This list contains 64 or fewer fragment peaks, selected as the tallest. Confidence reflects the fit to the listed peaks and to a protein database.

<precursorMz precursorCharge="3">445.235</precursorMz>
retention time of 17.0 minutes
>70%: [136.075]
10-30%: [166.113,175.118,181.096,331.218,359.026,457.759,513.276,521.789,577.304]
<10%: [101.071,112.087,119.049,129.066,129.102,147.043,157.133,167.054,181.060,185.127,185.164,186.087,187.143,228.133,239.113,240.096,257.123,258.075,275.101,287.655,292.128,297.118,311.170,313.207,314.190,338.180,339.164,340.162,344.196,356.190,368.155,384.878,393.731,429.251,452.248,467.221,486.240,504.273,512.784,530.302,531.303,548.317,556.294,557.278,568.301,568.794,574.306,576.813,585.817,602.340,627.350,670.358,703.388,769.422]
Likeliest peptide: YQQGAVIAGDRR
P(correct): 99%
Molecular formula: C56H92N20O18 | Theoretical neutral mass: 1332.6898 Da | Intensity explained: 71% | Protein: Proteasome subunit beta (prcB, A0A0K2GG69) | Taxon: Nitrospira moscoviensis | Precursor neutral mass: 1332.683 Da
Fragment annotation: 175.12 is y1, 331.22 is y2, 166.11 is y2^2, 574.31 is y5, 287.66 is y5^2, 344.20 is y6^2, 393.73 is y7^2, 429.25 is y8^2, 457.76 is y9^2, 521.79 is y10^2, 585.82 is y11^2, 292.13 is b2, 313.21 is y2-H2O, 314.19 is y2-NH3, 486.24 is y4-NH3, 556.29 is y5-H2O, 557.28 is y5-NH3, 670.36 is y6-NH3, 769.42 is y7-NH3, 512.78 is y10-H2O^2, 513.28 is y10-NH3^2, 576.81 is y11-H2O^2, 577.30 is y11-NH3^2, 275.10 is b2-NH3, 129.07 is internal GA, 157.13 is internal IA-CO, 185.13 is internal IA, 186.09 is internal QG, 228.13 is internal GAV, 257.12 is internal QQ, 356.19 is internal QGAV, 101.07 is imm Q, 112.09 is imm R-NH3, 136.08 is imm Y

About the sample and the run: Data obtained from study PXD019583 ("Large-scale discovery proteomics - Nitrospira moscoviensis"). The sample was taken from Nitrospira moscoviensis. Experimental condition: run type: fraction series; strain: M-1; genome: NZ_CP011801.1; material: cells; medium: NOB mineral salts medium with nitrite; setting: membrane bioreactor, steady state; extract: soluble protein fraction, high pH reversed-phase fractionated; fraction: high pH fraction 3. The protein sample was treated with trypsin for digestion. Instrument used: Q Exactive.